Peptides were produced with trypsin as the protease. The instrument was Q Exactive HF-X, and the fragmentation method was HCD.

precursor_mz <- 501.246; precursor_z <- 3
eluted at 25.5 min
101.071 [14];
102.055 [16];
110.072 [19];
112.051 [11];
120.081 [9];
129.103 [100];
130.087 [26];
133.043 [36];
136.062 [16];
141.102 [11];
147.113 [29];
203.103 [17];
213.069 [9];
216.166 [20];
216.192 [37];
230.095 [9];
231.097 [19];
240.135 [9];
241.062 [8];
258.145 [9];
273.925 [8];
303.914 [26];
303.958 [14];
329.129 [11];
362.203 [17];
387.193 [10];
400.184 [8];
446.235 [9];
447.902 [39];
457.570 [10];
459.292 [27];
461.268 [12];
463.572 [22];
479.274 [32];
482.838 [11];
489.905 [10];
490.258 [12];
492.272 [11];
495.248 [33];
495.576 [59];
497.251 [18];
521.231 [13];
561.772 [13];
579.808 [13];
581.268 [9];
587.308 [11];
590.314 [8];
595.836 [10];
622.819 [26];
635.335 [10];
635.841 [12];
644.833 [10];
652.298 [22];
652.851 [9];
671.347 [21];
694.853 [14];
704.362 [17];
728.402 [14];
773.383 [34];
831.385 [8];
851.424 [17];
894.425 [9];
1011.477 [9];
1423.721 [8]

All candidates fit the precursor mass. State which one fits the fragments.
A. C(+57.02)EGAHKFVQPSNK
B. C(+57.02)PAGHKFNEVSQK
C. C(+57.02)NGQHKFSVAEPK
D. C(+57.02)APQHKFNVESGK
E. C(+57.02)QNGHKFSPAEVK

B, i.e. C(+57.02)PAGHKFNEVSQK. Matched b and y ions per candidate: 2 for A, 12 for B, 2 for C, 5 for D and 2 for E.

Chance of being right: 99%
Peaks accounted for: [(101.071, "imm. Q"), (102.055, "imm. E"), (110.072, "imm. H"), (120.081, "imm. F"), (129.103, "y1-H2O"), (130.087, "y1-NH3"), (133.043, "a1"), (147.113, "y1"), (230.095, "a2"), (258.145, "y2-NH3"), (329.129, "b3"), (362.203, "y3"), (447.902, "y12^3"), (461.268, "y4"), (490.258, "y8^2"), (495.248, "prec-H2O^3"), (495.576, "prec-NH3^3"), (521.231, "b9^2"), (561.772, "b10-H2O^2"), (587.308, "y10^2"), (590.314, "y5"), (622.819, "y11^2"), (671.347, "y12^2"), (704.362, "y6"), (851.424, "y7")]